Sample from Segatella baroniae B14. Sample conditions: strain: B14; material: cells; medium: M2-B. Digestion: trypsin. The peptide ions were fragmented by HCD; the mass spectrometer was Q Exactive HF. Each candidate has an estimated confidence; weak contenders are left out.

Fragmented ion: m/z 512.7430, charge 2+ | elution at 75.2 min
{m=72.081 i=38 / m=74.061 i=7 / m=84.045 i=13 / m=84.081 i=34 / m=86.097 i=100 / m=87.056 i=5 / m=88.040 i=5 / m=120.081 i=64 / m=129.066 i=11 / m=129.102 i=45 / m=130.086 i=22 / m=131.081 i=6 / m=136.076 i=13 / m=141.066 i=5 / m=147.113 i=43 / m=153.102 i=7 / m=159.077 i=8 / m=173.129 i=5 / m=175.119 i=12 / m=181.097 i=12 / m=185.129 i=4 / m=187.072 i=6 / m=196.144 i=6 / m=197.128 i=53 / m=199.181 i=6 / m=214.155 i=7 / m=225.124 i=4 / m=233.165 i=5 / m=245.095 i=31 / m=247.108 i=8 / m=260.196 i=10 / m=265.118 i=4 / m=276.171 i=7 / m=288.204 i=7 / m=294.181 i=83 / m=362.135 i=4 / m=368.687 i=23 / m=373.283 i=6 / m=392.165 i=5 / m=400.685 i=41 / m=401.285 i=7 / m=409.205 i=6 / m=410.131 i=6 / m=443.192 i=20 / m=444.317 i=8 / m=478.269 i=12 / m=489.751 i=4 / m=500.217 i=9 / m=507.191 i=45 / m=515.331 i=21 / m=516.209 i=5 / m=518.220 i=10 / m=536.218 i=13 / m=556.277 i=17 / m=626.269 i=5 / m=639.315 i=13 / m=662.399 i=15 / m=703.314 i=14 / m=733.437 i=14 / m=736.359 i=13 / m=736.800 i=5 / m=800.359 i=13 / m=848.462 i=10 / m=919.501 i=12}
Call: [-17.0265]-QIPM[+15.9949]FDFK 99%
PTMs: cyclisation to pyroglutamate on the N-terminus and oxidation on M4; Chemical formula: C49H69N9O13S; Theoretical neutral mass: 1023.4736 Da; Bonds covered: 6 of 7; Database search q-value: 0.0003; Measured neutral mass: 1023.471 Da; Stretches of unproven order: Q1-I2
Assignments:
84.045	a1+
84.081	immonium K-NH3
86.097	immonium L/I
88.040	immonium D
120.081	immonium F
129.102	y1-H2O+
130.086	y1-NH3+
147.113	y1+
197.128	a2+
225.124	b2+
245.095	int PM[+15.9949]
276.171	y2-H2O+
294.181	y2+
368.687	y6-CH4SO++
392.165	int PM[+15.9949]F
400.685	y6++
409.205	y3+
507.191	int PM[+15.9949]FD
556.277	y4+
639.315	y5-CH4SO+
703.314	y5+
800.359	y6+